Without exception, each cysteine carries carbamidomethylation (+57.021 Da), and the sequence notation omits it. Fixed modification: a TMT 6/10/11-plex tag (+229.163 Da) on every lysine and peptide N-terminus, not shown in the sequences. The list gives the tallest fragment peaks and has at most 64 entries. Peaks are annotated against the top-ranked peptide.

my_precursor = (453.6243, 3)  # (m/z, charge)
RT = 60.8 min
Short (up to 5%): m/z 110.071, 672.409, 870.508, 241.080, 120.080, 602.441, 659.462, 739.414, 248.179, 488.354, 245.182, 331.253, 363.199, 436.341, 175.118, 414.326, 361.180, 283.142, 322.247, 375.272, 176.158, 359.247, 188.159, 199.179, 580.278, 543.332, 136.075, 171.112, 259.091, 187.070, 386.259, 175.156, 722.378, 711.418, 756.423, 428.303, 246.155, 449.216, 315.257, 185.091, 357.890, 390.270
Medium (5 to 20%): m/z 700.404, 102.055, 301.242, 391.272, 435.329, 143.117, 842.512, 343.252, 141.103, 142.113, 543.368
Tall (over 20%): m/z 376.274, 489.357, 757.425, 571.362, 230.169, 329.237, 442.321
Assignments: y1 at 376.27; y2 at 489.36; y2++ at 245.18; y3 at 602.44; y4 at 659.46; b1 at 329.24; b2 at 442.32; b3 at 571.36; b4 at 700.40; b5 at 757.43; b6 at 870.51; y1-NH3 at 359.25; b5-H2O at 739.41; a1 at 301.24; a2 at 414.33; a3 at 543.37; a4 at 672.41; a6 at 842.51; internal GL-CO at 143.12; internal GL at 171.11; internal EG at 187.07; internal EE-H2O at 241.08; internal EE at 259.09; imm. E at 102.06; cleaved tag at 230.17
Likeliest peptide: VLEEGLLK (confidence 99%)
Molecular formula: C57[13C]8H113N11[15N]2O17
Monoisotopic mass: 1357.8586 Da
Intensity explained: 83%
Cleavages seen: 7 of 7
Protein match: Myb-binding protein 1A (Mybbp1a, Q7TPV4)
Position in protein: 286-293
Taxon: Mus musculus
Measured neutral mass: 1357.851 Da
Residues whose order the peaks leave open: none

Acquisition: Organism(s): Mus musculus. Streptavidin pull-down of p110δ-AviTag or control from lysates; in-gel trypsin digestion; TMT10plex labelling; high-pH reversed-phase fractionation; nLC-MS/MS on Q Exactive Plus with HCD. Experimental condition: material: CD4+ T cell blasts; extract: streptavidin affinity purification; mixed: p110δ-AviTag vs control pull-down, unstimulated vs TCR-stimulated. The peptides come from proteins digested with trypsin. Spectra from Q Exactive Plus, fragmentation method HCD.